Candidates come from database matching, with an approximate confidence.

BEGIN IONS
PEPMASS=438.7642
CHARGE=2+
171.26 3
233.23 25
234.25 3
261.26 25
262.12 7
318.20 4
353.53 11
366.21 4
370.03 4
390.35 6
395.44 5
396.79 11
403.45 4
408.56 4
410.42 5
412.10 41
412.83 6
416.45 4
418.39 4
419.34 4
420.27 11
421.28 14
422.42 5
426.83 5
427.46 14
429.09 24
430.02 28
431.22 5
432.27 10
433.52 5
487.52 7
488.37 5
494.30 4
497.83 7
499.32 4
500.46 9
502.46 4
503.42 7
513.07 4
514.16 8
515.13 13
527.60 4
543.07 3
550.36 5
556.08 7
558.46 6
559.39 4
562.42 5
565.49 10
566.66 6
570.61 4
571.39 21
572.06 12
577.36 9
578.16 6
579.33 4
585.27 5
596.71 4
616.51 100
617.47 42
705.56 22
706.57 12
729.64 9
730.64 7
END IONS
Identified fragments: y3+ +QDK at 390.35 | y4+ +L at 503.42 | y5+ +L at 616.51 | b2+ +LF at 261.26 | b4+ +LL at 487.52 | a2+ at 233.23 | p-H2O++ at 430.02 | y5+ isotope at 617.47
Leading candidate: LFLLQDK
Chance of being right: 40%
Other contenders: IFLIQDK [40%]
Precursor neutral mass: 875.514 Da

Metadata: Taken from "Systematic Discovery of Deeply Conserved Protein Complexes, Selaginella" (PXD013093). organism=Selaginella moellendorffii. Sample conditions: run type: fraction series; material: green tissue; extract: native protein extract, size exclusion chromatography; fraction: SEC fraction 26. Peptides were produced with trypsin as the protease. Instrument for these spectra: Orbitrap Fusion Lumos. Fragment masses are of low resolution, good to about 0.5 m/z.